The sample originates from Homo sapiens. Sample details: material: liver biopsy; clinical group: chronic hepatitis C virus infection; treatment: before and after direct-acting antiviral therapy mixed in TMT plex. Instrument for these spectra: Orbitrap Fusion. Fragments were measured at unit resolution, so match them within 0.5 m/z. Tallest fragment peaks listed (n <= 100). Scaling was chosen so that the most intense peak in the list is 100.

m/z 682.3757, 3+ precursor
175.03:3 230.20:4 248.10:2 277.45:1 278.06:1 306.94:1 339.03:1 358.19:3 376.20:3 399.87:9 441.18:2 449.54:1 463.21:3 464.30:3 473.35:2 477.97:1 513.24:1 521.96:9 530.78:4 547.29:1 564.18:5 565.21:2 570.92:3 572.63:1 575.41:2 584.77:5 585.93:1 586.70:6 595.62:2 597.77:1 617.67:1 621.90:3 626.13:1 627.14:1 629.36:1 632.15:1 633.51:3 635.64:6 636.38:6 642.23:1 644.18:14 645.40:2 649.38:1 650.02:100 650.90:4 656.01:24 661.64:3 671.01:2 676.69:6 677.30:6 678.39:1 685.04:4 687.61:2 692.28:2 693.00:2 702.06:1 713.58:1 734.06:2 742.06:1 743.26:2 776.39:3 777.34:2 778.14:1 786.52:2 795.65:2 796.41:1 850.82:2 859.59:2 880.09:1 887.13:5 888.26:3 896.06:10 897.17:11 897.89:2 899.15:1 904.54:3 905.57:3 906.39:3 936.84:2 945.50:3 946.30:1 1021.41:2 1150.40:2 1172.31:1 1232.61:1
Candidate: (tmt)-QK(tmt)T(ph)EDEVLTSK(tmt)
Probability: 99%
Chemical formula: C77[13C]12H153N17[15N]3O31P; Error: -0.4 ppm; Matched intensity: 45%; Bonds covered: 7 of 10; Protein: Telomerase RNA component interacting RNase (TRIR, Q9BQ61); Protein positions: 136-146; Species: Homo sapiens; Residues the ladder does not order: Q1-T3, E4-D5
Assigned peaks: 376.20 [y1 +K(tmt)] | 463.21 [y2 +S] | 564.18 [y3 +T] | 677.30 [y4 +L] | 776.39 [y5 +V] | 905.57 [y6 +E] | 896.06 [b3 +(tmt)-QK(tmt)T(ph)] | 570.92 [b5(2+) +ED] | 399.87 [b3-98(2+)] | 464.30 [b4-98(2+)] | 521.96 [b5-98(2+)] | 650.02 [prec-98(3+)] | 565.21 [y3 13C] | 678.39 [y4 13C]